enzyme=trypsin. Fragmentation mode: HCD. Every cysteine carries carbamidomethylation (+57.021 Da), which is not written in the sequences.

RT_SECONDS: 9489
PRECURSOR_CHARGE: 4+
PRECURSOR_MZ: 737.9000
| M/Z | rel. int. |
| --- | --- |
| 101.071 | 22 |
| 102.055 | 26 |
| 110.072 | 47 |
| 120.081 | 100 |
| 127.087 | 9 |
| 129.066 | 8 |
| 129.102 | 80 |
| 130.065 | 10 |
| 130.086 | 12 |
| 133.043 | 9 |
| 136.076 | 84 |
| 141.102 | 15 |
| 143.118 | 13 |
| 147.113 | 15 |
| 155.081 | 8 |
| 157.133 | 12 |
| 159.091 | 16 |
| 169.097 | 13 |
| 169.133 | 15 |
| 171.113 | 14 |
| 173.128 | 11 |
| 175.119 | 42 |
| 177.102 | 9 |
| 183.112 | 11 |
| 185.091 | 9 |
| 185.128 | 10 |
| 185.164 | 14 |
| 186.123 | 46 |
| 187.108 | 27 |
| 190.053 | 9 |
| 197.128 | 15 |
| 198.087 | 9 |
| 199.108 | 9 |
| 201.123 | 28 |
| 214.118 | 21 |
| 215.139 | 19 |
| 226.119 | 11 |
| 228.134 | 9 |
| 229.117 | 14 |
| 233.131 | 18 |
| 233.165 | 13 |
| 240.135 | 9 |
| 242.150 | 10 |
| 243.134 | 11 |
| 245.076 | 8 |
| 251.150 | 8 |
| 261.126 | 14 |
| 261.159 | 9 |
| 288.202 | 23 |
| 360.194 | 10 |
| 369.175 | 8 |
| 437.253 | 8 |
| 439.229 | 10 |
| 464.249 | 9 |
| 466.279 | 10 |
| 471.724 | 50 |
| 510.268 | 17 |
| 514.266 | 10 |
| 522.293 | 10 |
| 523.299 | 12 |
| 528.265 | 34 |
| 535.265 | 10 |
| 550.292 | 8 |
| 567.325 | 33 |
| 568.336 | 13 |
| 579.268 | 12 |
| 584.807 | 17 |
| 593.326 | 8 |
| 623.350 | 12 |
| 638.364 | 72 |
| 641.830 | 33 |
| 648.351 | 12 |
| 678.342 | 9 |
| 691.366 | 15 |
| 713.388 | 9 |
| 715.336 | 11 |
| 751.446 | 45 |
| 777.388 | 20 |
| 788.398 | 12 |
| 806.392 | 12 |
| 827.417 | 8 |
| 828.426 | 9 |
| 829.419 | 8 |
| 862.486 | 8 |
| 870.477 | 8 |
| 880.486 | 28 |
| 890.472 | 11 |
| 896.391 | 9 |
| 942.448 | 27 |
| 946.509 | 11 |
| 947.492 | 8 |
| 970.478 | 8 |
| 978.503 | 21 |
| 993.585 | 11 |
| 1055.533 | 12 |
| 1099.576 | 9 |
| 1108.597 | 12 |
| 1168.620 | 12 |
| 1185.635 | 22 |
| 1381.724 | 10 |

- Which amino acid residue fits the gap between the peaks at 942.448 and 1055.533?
  The difference is 113.085, which corresponds to leucine or isoleucine (L/I), residue mass 113.084.

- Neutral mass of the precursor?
  2947.571 Da = 4 × (m/z − 1.00728).

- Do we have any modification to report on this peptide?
  Yes, this peptide carries oxidation on M13.

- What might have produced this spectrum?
  HLREYQDLLNVKM(+15.99)ALDIEIATYRK
Confidence: 99%
Alternative assignments: none found

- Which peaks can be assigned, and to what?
  imm(Y) = 136.08, y1-H2O = 129.10, y5 = 638.36, b7^2+ = 471.72, imm(H) = 110.07, y6 = 751.45, b8^2+ = 528.27, b10^2+ = 641.83, y4 = 567.33, y7 = 880.49, b7 = 942.45, imm(E) = 102.06, imm(Q) = 101.07, b16^2+ = 978.50, b9^2+ = 584.81, b11^2+ = 691.37, y1 = 147.11, y9 = 1108.60, b9 = 1168.62, b8 = 1055.53, y1-NH3 = 130.09, y8 = 993.59, b11 = 1381.72, y3 = 466.28, b21^3+ = 828.43, b18^2+ = 1099.58, y4-NH3 = 550.29, b6 = 827.42, b2 = 251.15, y7-H2O = 862.49

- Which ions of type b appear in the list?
  b2, b6, b7, b8, b9, b10, b11, b16, b18 and b21.